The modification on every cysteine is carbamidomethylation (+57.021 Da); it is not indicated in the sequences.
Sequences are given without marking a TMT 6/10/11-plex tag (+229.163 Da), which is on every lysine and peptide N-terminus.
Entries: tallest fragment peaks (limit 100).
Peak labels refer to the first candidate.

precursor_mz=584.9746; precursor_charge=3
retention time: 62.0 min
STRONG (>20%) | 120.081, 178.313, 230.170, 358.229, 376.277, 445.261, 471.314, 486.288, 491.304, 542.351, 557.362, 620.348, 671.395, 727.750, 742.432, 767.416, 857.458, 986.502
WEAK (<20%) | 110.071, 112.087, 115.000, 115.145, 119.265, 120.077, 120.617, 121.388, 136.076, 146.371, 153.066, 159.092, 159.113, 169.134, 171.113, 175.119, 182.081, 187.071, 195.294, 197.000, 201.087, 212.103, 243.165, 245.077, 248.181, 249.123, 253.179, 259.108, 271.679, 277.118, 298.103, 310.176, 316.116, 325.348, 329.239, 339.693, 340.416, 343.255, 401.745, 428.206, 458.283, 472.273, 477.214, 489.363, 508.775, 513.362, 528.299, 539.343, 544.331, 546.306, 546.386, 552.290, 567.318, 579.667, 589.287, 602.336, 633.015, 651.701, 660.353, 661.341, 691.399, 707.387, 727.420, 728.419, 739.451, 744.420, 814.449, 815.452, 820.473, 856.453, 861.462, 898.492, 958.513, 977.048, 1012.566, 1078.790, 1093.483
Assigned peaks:
376.277,y(1) +K
491.304,y(2) +D
620.348,y(3) +E
767.416,y(4) +F
428.206,y(9)+++
358.229,b(1) +Q
471.314,b(2) +L
542.351,b(3) +A
671.395,b(4) +E
742.432,b(5) +A
857.458,b(6) +D
986.502,b(7) +E
602.336,y(3)-H2O
958.513,a(7)
187.071,AD internal
201.087,AE internal
245.077,DE internal
249.123,EF-CO internal
259.108,EF-H2O internal
277.118,EF internal
298.103,EAD-H2O internal
316.116,EAD internal
120.081,immonium F
230.170,tag ion
Top hit: QLAEADEFEDK (prob. 0.99)
PTMs: only the fixed ones
Monoisotopic mass: 1751.8983 Da
Precursor error: +2.1 ppm
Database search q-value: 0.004
Measured neutral mass: 1751.902 Da
Cleavage: one end was not made by the enzyme
Stretches of unproven order: none

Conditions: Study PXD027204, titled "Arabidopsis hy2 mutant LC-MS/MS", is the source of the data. The sample material stems from Arabidopsis thaliana. Conditions of this sample: strain: Col-4; material: seedlings; genotype: wild type; medium: half-strength Murashige and Skoog, 1% sucrose, agar; fraction: 5. Digestion protease: trypsin. Spectra were acquired by HCD fragmentation; the instrument was Orbitrap Fusion Lumos.